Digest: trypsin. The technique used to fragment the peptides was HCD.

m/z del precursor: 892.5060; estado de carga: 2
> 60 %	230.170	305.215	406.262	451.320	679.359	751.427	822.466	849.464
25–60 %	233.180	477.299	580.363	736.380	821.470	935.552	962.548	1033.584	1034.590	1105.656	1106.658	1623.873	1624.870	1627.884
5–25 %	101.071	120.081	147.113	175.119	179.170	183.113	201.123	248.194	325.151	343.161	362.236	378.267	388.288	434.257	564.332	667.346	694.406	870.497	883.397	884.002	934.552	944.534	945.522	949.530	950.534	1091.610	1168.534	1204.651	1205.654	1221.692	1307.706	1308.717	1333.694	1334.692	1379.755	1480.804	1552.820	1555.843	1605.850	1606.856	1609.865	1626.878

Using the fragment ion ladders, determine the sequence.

The precursor appears at m/z 892.5060 with charge 2+; its neutral mass is 1782.997 Da.

For the y series, read from the C-terminus and start from water plus a proton (19.018):
y1 451.320: +432.302 = K(+304.21)
y2 580.363: +129.043 = E
y3 694.406: +114.043 = N
y4 751.427: +57.021 = G
y5 822.466: +71.039 = A
y6 935.552: +113.086 = L/I
y8 1105.656: +170.104 = a mass that would fit A + V, or G + L/I
y10 1307.706: +202.050 = a mass that would fit D + S
From the end of the y ladder to the whole peptide (MH+): 476.30 = a mass that would fit A + T, after taking off the terminal +304.21

b ladder from the N-terminus, baseline proton = 1.007:
b1 406.262: +405.255 = T with the terminal +304.21
b2 477.299: +71.037 = A
b3 564.332: +87.033 = S
b4 679.359: +115.027 = D
b5 736.380: +57.021 = G
b6 849.464: +113.084 = L/I
b7 962.548: +113.084 = L/I
b8 1033.584: +71.036 = A
b10 1204.651: +171.067 = a mass that would fit G + N
b11 1333.694: +129.043 = E
What remains between the final b ion and the whole peptide (MH+, less water)? 432.30 = K(+304.21)

Matched peptide: (tmtpro)-TASDGLLAGNEK(tmtpro). Calculated mass: 1782.997 Da. The masses do not tell L from I, so that choice is not read from the ladders.

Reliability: 99%
Fragment matches:
intact tag	305.215
a1	378.267
b1	406.262
y1	451.320
b2	477.299
b3	564.332
y2	580.363
b4	679.359
y3	694.406
b5	736.380
y4	751.427
a6	821.470
y5	822.466
b6	849.464
p-NH3^2	884.002
a7	934.552
y6	935.552
b7-H2O	944.534
b7	962.548
b8	1033.584
b8+i	1034.590
y8	1105.656
y8+i	1106.658
b10	1204.651
b10+i	1205.654
y10	1307.706
y10+i	1308.717
b11	1333.694